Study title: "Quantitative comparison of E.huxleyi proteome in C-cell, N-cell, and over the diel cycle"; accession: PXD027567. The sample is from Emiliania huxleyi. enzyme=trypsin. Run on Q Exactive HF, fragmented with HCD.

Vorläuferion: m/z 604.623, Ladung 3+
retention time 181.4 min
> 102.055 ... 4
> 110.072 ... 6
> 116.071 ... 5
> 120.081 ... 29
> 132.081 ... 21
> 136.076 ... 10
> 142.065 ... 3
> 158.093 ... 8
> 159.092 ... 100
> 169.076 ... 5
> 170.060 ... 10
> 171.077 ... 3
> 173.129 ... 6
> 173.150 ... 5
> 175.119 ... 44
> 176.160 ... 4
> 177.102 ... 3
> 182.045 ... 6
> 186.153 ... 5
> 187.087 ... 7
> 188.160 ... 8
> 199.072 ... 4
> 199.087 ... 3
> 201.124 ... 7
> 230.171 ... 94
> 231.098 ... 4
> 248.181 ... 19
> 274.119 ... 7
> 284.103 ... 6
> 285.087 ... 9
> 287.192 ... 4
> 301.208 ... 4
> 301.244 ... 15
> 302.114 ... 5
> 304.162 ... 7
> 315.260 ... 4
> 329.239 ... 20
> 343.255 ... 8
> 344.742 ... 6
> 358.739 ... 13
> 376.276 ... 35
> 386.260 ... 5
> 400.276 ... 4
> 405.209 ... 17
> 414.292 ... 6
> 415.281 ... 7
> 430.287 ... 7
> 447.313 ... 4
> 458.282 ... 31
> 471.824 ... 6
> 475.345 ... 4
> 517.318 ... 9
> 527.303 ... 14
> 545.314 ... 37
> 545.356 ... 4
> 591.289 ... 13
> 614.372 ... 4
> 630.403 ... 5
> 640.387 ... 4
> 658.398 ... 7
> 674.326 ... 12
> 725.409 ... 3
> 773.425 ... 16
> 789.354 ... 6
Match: (tmt)-VESIDWDM(ox)WTER
Estimated probability: 0.99
Runners-up: nothing close
Modifications: a TMT 6/10/11-plex tag on the N-terminus and oxidation on M8; Elemental formula: C77[13C]4H119N18[15N]O26S; Bonds covered: 9 of 11; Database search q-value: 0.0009; Stretches of unproven order: W6-M8
Assignments: 159.092: imm. W; 230.171: cleaved tag; 175.119: y1; 545.314: b3; 458.282: b2; 329.239: b1; 405.209: y3; 773.425: b5; 301.244: a1; 527.303: b3-H2O; 591.289: y4; 674.326: y5-CH4SO; 517.318: a3; 158.093: y1-NH3; 658.398: b4; 304.162: y2; 274.119: int DW-CO; 430.287: a2; 201.124: int SI; 173.129: int SI-CO; 789.354: y6-CH4SO; 630.403: a4; 302.114: int DW; 640.387: b4-H2O; 231.098: int TE; 102.055: imm. E